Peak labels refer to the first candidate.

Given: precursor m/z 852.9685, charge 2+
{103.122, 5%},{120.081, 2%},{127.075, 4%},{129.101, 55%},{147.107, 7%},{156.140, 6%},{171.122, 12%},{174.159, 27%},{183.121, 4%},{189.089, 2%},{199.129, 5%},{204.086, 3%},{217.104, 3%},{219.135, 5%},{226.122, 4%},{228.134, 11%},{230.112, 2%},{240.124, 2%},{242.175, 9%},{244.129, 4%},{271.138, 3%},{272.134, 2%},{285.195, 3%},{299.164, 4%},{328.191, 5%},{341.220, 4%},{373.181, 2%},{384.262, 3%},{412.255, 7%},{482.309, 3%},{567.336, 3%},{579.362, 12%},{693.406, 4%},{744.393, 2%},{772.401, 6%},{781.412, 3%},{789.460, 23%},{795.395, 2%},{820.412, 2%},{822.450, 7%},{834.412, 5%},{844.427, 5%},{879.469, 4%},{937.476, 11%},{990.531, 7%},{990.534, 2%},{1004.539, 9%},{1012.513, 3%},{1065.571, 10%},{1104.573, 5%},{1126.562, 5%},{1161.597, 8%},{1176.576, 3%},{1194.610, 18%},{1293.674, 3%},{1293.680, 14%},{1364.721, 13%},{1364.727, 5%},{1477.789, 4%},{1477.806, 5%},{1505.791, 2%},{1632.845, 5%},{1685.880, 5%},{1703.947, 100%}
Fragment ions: 482.309 y(4), 579.362 y(5), 693.406 y(6), 822.450 y(7), 937.476 y(8), 1065.571 y(9), 1194.610 y(10), 1293.680 y(11), 1364.721 y(12), 1477.806 y(13), 228.134 b(3), 341.220 b(4), 412.255 b(5), 384.262 a(5)
Hits: {"GAVLAVEKDENPPPIR": "99%"}
Molecular formula: C75H125N21O24
Theoretical neutral mass: 1703.9206 Da
Error: +1.1 ppm
Matched intensity: 23%
Bond coverage: 10 of 15
Neutral mass: 1703.922 Da

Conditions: enzyme=trypsin.